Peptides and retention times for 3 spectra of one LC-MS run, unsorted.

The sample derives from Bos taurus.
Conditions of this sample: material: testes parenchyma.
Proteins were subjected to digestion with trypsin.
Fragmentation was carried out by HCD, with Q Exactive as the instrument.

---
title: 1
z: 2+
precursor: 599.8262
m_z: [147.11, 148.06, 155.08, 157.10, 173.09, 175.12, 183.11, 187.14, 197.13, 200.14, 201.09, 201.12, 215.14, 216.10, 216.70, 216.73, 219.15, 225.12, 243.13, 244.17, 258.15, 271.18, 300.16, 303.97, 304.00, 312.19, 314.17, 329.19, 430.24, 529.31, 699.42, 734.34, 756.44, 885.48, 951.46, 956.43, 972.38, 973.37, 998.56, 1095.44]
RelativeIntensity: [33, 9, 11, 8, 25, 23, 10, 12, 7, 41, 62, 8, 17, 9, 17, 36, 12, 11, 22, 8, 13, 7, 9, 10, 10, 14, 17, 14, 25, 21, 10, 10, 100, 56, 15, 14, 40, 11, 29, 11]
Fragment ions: 175.12 -> y1 +R | 329.19 -> y3 +GP | 430.24 -> y4 +T | 529.31 -> y5 +V | 699.42 -> y7 +VA | 756.44 -> y8 +G | 885.48 -> y9 +E | 998.56 -> y10 +L | 201.09 -> b2 +AE | 314.17 -> b3 +L | 173.09 -> a2 | 155.08 -> internal GP | 157.10 -> internal GV | 183.11 -> internal VT-H2O | 201.12 -> internal VT | 215.14 -> internal EL-CO | 225.12 -> internal EL-H2O | 243.13 -> internal EL | 258.15 -> internal VTG | 300.16 -> internal LEG
Shortlist:
1. AELEGVAVTGPR: confident, 99%
RT (min): 47.5

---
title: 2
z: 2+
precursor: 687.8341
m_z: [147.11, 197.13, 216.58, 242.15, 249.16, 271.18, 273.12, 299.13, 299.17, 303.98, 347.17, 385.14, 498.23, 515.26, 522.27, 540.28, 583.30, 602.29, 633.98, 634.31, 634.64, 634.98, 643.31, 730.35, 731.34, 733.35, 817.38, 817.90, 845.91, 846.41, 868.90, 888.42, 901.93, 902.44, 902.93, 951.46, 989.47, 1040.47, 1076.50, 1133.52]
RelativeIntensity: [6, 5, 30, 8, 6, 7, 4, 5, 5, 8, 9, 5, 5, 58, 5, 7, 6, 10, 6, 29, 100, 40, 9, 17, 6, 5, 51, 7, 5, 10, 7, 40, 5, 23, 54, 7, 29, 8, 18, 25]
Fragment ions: 347.17 -> y3 +GRD | 515.26 -> y5 +PA | 643.31 -> y6 +Q | 730.35 -> y7 +S | 817.38 -> y8 +S | 888.42 -> y9 +A | 989.47 -> y10 +T | 1076.50 -> y11 +S | 1133.52 -> y12 +G | 242.15 -> b3 +GAL | 299.17 -> b4 +G | 273.12 -> y2-NH3 | 498.23 -> y5-NH3 | 540.28 -> b7-H2O | 271.18 -> a4
Shortlist:
1. GALGSTASSQPAGRD: confident, 99%
RT (min): 21.9

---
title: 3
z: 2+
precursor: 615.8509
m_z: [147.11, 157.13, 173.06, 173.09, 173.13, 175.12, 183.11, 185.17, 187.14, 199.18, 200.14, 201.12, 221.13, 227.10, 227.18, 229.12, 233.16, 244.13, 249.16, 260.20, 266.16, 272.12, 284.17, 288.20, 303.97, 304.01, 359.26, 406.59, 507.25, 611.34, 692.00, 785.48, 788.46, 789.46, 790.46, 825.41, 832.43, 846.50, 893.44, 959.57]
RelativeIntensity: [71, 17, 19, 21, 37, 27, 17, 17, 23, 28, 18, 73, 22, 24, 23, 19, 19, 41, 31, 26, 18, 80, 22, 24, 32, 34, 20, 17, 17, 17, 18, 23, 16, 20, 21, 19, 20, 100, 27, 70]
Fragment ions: 147.11 -> y1 +K | 260.20 -> y2 +L | 359.26 -> y3 +V | 846.50 -> y8 | 959.57 -> y9 +L | 173.06 -> b2 +DG | 272.12 -> b3 +V | 244.13 -> a3
Shortlist:
1. DGVLGSTLEVLK: confident, 99%
RT (min): 85.4